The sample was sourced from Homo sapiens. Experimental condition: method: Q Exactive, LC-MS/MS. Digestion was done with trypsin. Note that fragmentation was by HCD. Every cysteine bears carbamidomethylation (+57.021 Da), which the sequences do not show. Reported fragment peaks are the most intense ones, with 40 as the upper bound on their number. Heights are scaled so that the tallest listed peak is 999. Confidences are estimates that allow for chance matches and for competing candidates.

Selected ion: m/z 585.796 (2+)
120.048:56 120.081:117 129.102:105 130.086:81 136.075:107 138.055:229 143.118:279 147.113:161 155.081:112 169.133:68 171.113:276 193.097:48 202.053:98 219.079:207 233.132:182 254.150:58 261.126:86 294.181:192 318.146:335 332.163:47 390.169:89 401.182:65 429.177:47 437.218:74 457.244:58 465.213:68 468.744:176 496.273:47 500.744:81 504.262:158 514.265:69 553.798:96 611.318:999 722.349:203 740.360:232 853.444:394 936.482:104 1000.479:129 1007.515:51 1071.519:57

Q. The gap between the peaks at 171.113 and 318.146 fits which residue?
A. A gap of 147.033 fits methionine (M) with oxidation, residue mass 147.035.

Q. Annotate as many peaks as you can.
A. y5 at 611.32, y7 at 853.44, b3 at 318.15, a2 at 143.12, b2 at 171.11, y6 at 740.36, internal AM(+15.99) at 219.08, y6-H2O at 722.35, y2 at 294.18, internal M(+15.99)I-CO at 233.13, y8-CH4SO^2 at 468.74, y1 at 147.11, y8 at 1000.48, Imm-F at 120.08, internal PG at 155.08, Imm-Y at 136.08, y1-H2O at 129.10, y8-CH4SO at 936.48, parent-CH4SO^2 at 553.80, internal M(+15.99)IE at 390.17, internal M(+15.99)I at 261.13, y8^2 at 500.74, y1-NH3 at 130.09, y4 at 514.27, internal PGYF at 465.21, b3-CH4SO at 254.15, y3 at 457.24, y9 at 1071.52, y9-CH4SO at 1007.52, internal AM(+15.99)I at 332.16, b5-CH4SO at 496.27

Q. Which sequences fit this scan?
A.
1) VAM(+15.99)IEPGYFK 0.99

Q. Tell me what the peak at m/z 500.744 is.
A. The annotation at m/z 500.744 is y8^2, which stands for the last 8 residues (MIEPGYFK), charge 2+.